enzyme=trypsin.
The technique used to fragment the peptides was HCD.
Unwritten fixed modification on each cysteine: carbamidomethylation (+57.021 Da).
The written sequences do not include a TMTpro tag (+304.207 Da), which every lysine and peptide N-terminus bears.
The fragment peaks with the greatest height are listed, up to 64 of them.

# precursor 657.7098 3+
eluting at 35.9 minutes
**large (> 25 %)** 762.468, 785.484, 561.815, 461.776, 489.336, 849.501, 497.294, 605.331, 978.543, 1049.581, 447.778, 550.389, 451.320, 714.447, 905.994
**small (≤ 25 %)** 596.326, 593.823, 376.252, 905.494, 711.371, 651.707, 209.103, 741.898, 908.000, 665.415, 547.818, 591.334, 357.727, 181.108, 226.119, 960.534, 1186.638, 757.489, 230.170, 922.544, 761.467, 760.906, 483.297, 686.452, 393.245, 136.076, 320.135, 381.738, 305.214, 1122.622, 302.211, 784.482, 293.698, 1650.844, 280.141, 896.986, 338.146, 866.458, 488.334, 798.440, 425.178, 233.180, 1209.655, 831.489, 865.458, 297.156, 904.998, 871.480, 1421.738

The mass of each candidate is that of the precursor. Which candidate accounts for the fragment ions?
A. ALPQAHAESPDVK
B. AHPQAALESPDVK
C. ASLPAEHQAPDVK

Answer: A (ALPQAHAESPDVK). The matched b and y ions number 26 for A, 17 for B and 12 for C.

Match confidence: 0.99
Fragment annotation:
  451.320 y1
  550.389 y2
  665.415 y3
  762.468 y4
  381.738 y4^2
  849.501 y5
  978.543 y6
  1049.581 y7
  1186.638 y8
  593.823 y8^2
  741.898 y11^2
  798.440 y12^2
  376.252 b1
  489.336 b2
  714.447 b4
  785.484 b5
  922.544 b6
  461.776 b6^2
  497.294 b7^2
  1122.622 b8
  561.815 b8^2
  1209.655 b9
  605.331 b9^2
  1421.738 b11
  711.371 b11^2
  760.906 b12^2
  831.489 y5-H2O
  960.534 y6-H2O
  596.326 b9-H2O^2
  686.452 a4
  757.489 a5
  651.707 prec-H2O^3
  181.108 internal AH-CO
  209.103 internal AH
  226.119 internal PQ
  280.141 internal AHA
  297.156 internal PQA
  320.135 internal HAE-H2O
  338.146 internal HAE
  425.178 internal HAES
  305.214 tag ion